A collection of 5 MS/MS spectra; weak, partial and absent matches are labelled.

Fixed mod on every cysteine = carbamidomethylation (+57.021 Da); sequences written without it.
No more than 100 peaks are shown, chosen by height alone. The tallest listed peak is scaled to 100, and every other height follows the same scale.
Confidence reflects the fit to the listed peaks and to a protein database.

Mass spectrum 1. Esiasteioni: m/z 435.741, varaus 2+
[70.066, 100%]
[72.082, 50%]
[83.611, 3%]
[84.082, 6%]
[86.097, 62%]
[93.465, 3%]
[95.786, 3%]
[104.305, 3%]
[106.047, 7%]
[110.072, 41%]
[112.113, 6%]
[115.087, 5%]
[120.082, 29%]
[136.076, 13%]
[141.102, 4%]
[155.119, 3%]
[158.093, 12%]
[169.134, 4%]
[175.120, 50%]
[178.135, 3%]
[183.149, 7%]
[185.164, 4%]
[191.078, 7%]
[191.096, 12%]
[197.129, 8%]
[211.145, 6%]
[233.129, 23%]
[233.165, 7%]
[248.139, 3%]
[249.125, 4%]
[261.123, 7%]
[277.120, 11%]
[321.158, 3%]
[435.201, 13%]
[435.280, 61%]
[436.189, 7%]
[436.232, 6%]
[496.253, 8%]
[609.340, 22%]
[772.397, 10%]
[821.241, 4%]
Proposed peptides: not identified

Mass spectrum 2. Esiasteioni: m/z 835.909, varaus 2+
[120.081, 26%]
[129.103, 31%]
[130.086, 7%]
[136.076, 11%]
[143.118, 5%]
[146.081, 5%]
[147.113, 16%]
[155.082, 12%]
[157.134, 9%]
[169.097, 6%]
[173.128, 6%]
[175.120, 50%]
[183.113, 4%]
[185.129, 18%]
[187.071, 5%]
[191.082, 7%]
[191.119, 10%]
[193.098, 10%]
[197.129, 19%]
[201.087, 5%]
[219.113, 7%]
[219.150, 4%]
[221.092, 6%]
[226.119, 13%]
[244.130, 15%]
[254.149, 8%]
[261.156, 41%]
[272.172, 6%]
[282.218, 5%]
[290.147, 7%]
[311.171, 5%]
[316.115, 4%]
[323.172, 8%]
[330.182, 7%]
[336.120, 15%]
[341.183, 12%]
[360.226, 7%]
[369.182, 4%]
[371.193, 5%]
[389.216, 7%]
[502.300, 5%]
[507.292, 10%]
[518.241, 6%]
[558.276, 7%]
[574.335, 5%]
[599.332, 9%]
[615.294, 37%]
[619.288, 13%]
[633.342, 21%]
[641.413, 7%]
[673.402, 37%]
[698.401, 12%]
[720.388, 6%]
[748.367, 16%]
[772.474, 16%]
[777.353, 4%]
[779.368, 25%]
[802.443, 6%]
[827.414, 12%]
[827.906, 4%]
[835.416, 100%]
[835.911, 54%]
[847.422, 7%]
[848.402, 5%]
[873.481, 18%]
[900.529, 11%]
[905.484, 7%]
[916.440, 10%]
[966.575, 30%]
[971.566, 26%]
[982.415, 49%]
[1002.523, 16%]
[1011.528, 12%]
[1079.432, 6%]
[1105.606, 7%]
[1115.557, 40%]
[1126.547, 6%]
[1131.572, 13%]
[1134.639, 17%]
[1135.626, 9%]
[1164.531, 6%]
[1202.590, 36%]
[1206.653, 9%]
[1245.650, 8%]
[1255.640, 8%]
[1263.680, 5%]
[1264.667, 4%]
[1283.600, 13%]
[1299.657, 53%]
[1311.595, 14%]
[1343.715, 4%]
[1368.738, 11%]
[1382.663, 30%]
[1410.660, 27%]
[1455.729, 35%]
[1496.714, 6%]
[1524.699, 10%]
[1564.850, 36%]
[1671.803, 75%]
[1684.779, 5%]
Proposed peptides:
1) GYDAEYAQVGAELKR picked at isotope +1 (85%)
Fragment matches:
175.120	y1
673.402	y6
772.474	y7
900.529	y8
971.566	y9
1134.639	y10
1263.680	y11
221.092	b2
336.120	b3
748.367	b14++
1245.650	y11-H2O
193.098	a2
835.416	p++
136.076	imm(Y)
835.911	p++ isotope

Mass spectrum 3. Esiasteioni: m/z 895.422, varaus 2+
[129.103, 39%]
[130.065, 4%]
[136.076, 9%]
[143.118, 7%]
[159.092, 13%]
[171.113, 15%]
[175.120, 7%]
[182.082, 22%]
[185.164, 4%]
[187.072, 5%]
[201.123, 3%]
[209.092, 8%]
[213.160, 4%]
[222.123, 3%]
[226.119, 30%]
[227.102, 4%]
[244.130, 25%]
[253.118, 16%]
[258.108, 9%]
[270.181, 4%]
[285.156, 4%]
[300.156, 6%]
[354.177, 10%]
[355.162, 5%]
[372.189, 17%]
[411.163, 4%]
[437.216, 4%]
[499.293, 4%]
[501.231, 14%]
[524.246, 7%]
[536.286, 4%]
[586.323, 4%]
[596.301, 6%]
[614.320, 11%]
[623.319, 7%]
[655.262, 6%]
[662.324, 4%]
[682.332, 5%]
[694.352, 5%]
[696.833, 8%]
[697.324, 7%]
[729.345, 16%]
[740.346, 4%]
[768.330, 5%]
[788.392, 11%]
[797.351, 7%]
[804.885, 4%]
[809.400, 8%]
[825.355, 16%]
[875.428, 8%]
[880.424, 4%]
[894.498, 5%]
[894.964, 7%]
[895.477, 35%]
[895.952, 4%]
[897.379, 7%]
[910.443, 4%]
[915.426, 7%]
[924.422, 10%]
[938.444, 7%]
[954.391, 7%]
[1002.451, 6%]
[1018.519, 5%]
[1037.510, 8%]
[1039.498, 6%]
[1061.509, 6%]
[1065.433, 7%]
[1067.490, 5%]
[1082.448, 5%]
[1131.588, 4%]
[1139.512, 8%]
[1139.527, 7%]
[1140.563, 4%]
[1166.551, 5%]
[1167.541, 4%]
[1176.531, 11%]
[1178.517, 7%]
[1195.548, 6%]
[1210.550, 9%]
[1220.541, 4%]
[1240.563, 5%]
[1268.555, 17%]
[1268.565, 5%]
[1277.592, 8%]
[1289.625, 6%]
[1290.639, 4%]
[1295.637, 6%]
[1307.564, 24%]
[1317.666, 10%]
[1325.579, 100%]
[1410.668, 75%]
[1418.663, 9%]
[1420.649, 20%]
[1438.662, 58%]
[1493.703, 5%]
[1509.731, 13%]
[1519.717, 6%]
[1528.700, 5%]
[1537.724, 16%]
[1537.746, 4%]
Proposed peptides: unassigned

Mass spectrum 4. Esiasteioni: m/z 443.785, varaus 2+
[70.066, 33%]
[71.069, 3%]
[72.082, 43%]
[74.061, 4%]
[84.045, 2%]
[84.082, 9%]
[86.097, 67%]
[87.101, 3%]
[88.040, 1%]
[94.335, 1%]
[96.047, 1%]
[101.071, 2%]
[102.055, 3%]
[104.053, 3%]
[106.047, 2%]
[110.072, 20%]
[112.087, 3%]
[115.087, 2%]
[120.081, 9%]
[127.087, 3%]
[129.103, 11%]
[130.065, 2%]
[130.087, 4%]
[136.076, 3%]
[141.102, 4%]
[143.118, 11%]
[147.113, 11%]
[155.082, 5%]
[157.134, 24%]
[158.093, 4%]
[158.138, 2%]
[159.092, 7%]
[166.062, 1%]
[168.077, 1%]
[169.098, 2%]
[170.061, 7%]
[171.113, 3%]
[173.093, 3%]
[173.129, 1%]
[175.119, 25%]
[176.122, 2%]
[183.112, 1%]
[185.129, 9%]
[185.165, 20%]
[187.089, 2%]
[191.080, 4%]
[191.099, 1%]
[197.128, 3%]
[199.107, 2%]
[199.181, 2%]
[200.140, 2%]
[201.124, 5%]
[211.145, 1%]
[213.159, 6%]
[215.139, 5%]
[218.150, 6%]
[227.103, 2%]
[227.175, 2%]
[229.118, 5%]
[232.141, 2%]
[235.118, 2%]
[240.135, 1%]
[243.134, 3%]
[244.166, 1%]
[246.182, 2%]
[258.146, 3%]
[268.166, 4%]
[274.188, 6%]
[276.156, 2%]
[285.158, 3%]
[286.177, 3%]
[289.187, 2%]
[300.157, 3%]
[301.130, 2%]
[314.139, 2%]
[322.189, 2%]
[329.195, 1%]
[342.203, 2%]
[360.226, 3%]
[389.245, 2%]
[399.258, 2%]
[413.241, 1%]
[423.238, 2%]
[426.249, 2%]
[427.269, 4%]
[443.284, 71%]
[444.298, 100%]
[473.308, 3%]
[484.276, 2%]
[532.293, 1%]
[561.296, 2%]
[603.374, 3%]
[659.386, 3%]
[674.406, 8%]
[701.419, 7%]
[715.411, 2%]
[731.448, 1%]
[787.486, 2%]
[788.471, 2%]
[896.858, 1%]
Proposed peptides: no reliable match

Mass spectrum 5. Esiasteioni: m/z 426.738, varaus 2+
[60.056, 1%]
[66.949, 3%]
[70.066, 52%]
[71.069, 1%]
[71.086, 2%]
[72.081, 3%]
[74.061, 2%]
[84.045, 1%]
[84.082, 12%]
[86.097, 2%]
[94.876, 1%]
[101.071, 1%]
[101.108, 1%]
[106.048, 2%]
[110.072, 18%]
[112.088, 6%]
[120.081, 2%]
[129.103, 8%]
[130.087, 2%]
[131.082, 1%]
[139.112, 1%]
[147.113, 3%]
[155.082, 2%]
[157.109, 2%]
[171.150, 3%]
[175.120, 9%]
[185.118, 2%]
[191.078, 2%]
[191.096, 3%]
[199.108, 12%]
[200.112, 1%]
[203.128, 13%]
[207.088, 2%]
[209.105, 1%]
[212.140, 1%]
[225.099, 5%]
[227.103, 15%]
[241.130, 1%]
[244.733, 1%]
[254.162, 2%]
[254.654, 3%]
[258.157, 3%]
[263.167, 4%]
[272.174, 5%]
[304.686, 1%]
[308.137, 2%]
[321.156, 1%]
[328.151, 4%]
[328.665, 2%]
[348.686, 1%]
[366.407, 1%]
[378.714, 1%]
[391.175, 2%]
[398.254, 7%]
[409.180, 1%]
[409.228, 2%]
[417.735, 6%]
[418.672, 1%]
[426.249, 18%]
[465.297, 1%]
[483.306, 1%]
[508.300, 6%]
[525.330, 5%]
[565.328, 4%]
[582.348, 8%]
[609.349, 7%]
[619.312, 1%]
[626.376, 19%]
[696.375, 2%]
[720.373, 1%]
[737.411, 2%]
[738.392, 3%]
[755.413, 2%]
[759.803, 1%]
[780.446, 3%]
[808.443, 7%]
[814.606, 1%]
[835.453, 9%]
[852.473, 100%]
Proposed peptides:
1) PETPRPR (80%)
Fragment matches:
175.120	y1
272.174	y2
525.330	y4
263.167	y4++
626.376	y5
755.413	y6
227.103	b2
328.151	b3
157.109	y1-H2O
254.162	y2-H2O
508.300	y4-NH3
254.654	y4-NH3++
609.349	y5-NH3
304.686	y5-H2O++
737.411	y6-H2O
738.392	y6-NH3
199.108	a2
417.735	p-H2O++
852.473	p
70.066	imm(P)
74.061	imm(T)
84.045	imm(E-H2O)
112.088	imm(R-NH3)
71.069	imm(P) isotope
200.112	a2 isotope

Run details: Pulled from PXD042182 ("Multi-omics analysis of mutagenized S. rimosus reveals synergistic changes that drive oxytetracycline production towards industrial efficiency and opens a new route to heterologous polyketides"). Source species: Streptomyces rimosus subsp. rimosus. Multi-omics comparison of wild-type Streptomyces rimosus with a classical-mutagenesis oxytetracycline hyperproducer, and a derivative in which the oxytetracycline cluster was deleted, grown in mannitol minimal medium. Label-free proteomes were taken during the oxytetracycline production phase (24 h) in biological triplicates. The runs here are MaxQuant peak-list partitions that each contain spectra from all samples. Enzymatic digestion was performed using trypsin. These spectra were measured on Q Exactive HF. Multiply charged fragments may be listed at their singly charged m/z, since the data were charge-deconvoluted.